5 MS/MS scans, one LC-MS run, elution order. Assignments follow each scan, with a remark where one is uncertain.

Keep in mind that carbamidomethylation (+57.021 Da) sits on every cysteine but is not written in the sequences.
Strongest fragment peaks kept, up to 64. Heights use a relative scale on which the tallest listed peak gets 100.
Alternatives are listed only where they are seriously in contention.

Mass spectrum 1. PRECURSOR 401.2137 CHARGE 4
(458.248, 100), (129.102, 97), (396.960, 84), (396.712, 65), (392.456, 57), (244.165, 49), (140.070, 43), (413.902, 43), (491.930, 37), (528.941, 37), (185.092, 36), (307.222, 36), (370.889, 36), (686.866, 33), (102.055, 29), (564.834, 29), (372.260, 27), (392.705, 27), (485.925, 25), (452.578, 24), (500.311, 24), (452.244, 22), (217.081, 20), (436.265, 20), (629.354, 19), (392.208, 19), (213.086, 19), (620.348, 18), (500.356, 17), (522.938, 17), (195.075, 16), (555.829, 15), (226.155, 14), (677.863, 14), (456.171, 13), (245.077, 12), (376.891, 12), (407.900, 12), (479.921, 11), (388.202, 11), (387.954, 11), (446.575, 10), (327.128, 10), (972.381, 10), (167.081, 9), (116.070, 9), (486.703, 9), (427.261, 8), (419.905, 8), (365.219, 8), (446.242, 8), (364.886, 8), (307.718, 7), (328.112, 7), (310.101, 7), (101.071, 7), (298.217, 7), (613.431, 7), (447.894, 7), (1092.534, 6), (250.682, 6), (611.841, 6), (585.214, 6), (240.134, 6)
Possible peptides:
* QTDEEKEELKKPK	firm, 99%
Cleavages seen: 10 of 12
Fragment ions:
101.071 → a1
102.055 → Imm-E
129.102 → y1-H2O
213.086 → b2-NH3
217.081 → int(TD)
226.155 → y2-H2O
244.165 → y2
245.077 → int(DE)
250.682 → y4²⁺
307.222 → y5²⁺
327.128 → b3-H2O
328.112 → b3-NH3
372.260 → y3
376.891 → y9³⁺
396.712 → precursor-H2O⁴⁺
396.960 → precursor-NH3⁴⁺
419.905 → y10³⁺
427.261 → y7-H2O²⁺
436.265 → y7²⁺
456.171 → b4-H2O
458.248 → y11³⁺
491.930 → y12³⁺
500.311 → y8²⁺
500.356 → y4
555.829 → y9-H2O²⁺
564.834 → y9²⁺
585.214 → b5-H2O
620.348 → y10-H2O²⁺
629.354 → y10²⁺
677.863 → y11-H2O²⁺
686.866 → y11²⁺
972.381 → b8-NH3

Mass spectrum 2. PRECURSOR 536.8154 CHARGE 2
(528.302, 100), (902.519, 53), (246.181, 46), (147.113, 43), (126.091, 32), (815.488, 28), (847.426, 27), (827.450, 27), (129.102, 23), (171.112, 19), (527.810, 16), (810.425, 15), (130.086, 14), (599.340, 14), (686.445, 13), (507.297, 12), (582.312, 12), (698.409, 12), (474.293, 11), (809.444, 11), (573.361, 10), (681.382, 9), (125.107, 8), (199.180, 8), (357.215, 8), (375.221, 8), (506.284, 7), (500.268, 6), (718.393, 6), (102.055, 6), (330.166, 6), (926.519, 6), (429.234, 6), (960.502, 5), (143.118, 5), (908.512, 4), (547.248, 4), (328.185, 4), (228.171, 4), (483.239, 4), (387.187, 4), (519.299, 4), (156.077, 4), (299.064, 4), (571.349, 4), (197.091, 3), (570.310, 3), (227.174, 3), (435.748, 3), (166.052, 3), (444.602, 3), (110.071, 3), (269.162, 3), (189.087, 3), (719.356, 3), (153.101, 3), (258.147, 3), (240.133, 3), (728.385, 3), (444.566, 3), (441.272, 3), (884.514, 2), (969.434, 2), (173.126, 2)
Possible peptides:
* (ac)-KSELVVEVK	firm, 99%
Cleavages seen: 8 of 8
Fragment ions:
102.055 → Imm-E
129.102 → y1-H2O
130.086 → y1-NH3
143.118 → a1
147.113 → y1
171.112 → b1
228.171 → y2-H2O
240.133 → b2-H2O
246.181 → y2
258.147 → b2
328.185 → int(VVE)
330.166 → int(SEL)
357.215 → y3-H2O
375.221 → y3
387.187 → b3
429.234 → int(SELV)
441.272 → int(ELVV)
474.293 → y4
500.268 → b4
527.810 → precursor-H2O²⁺
528.302 → precursor-NH3²⁺
571.349 → a5
573.361 → y5
582.312 → b5-NH3
599.340 → b5
681.382 → b6-NH3
686.445 → y6
698.409 → b6
809.444 → b7-H2O
810.425 → b7-NH3
815.488 → y7
827.450 → b7
884.514 → y8-H2O
902.519 → y8
908.512 → b8-H2O
926.519 → b8

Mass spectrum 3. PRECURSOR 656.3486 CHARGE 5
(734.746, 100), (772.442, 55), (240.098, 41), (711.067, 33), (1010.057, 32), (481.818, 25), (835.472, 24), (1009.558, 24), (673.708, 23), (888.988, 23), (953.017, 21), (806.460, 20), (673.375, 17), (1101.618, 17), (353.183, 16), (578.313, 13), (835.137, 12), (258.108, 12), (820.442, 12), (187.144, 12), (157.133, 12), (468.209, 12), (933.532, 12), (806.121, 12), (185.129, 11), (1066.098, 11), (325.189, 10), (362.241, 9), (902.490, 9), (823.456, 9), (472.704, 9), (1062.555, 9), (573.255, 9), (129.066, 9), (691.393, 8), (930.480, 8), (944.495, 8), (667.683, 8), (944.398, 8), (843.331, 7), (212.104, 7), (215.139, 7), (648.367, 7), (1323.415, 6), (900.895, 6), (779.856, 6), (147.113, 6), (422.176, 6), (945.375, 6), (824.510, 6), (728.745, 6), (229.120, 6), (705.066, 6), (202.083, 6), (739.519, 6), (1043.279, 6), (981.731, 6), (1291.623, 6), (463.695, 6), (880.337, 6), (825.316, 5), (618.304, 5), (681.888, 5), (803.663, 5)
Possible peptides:
* EQLDSSNSTIAILQTEKDKLELEITDSKK picked at isotope +1	good, 90%
Cleavages seen: 17 of 28
Fragment ions:
147.113 → y1
157.133 → int(IA-CO)
185.129 → int(IA)
187.144 → int(TI-CO)
202.083 → int(SN)
215.139 → int(TI)
229.120 → int(LD)
240.098 → b2-H2O
258.108 → b2
353.183 → b3-H2O
362.241 → y3
468.209 → b4-H2O
573.255 → b5
578.313 → y5
673.375 → y17³⁺
673.708 → y17³⁺ M+1
691.393 → y6
711.067 → y18³⁺
734.746 → y19³⁺
772.442 → y20³⁺
806.121 → y21³⁺
806.460 → y21³⁺ M+1
820.442 → y7
835.137 → y22³⁺
835.472 → y22³⁺ M+1
888.988 → y15²⁺
933.532 → y8
944.398 → b9-H2O
944.495 → y16-NH3²⁺
945.375 → b9-NH3
953.017 → y16²⁺
1009.558 → y17²⁺
1010.057 → y17²⁺ M+1
1062.555 → y9
1066.098 → y18²⁺
1101.618 → y19²⁺

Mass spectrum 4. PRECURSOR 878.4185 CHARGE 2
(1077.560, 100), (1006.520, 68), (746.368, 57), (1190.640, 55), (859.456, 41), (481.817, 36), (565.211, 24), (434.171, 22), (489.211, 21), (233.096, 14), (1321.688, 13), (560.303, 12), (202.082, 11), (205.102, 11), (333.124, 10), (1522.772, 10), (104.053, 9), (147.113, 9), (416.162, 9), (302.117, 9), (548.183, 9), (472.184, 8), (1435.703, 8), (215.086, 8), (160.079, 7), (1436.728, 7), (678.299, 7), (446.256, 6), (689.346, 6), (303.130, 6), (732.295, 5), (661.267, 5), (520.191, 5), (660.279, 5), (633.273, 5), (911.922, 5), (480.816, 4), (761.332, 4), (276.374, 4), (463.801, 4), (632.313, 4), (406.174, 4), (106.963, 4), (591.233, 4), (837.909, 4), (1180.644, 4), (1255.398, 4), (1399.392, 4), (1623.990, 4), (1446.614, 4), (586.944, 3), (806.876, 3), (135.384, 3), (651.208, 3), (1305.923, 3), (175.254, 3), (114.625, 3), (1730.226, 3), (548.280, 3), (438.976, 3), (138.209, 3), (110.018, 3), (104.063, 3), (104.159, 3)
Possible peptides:
* MTSNMLAFLGENAEVK picked at isotope +1	good, 90%
Cleavages seen: 11 of 15
Fragment ions:
104.053 → Imm-M
147.113 → y1
202.082 → int(SN)
205.102 → a2
215.086 → b2-H2O
233.096 → b2
302.117 → b3-H2O
303.130 → int(TSN)
333.124 → int(SNM)
406.174 → a4
416.162 → b4-H2O
434.171 → b4
446.256 → y4
548.183 → b5-NH3
560.303 → y5
565.211 → b5
660.279 → b6-H2O
661.267 → b6-NH3
678.299 → b6
689.346 → y6
746.368 → y7
859.456 → y8
1006.520 → y9
1077.560 → y10
1190.640 → y11
1321.688 → y12
1522.772 → y14

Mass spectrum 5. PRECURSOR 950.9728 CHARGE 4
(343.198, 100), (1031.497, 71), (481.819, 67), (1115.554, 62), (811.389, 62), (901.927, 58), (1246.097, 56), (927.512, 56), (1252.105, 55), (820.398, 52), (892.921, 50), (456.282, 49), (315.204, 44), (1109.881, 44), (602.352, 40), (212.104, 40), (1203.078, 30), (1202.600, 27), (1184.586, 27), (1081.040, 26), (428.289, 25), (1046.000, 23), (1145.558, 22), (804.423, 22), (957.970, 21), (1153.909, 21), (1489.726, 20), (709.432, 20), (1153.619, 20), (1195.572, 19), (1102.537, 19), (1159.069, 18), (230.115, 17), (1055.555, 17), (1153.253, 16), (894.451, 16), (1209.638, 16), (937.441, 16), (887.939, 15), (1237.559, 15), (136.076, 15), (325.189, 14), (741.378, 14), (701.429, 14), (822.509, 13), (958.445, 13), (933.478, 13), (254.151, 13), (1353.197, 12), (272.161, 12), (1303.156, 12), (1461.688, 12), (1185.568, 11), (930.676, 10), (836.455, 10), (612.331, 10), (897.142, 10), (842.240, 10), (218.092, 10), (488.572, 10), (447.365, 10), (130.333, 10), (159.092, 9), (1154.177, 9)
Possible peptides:
* ASAILPGVLGSETLSNEVFQESEEEKQPEVPSSLAK picked at isotope +1	fair, 70%
* ASAILPGVLGSETLSN(deam)EVFQESEEEKQPEVPSSLAK	speculative, 20%
A deamidated peptide is hard to tell from a heavier isotope of the unmodified one.
Fragment ions, taking the likeliest candidate:
212.104 → b3-H2O
230.115 → b3
254.151 → int(PGV)
272.161 → int(SAI)
315.204 → a4
325.189 → b4-H2O
343.198 → b4
428.289 → a5
456.282 → b5
602.352 → y6
701.429 → y7
709.432 → b8
822.509 → b9
927.512 → y9
957.970 → y17²⁺
1031.497 → y18²⁺
1081.040 → y19²⁺
1115.554 → y31³⁺
1145.558 → y20²⁺
1153.253 → y32³⁺
1202.600 → y21²⁺
1246.097 → y22²⁺
1489.726 → y27²⁺

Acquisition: In terms of species, the sample is from Homo sapiens. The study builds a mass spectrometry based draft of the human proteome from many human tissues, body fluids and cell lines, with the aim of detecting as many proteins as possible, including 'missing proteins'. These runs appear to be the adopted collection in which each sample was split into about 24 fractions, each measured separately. The peptides result from digestion with trypsin. For these spectra the fragmentation method was HCD.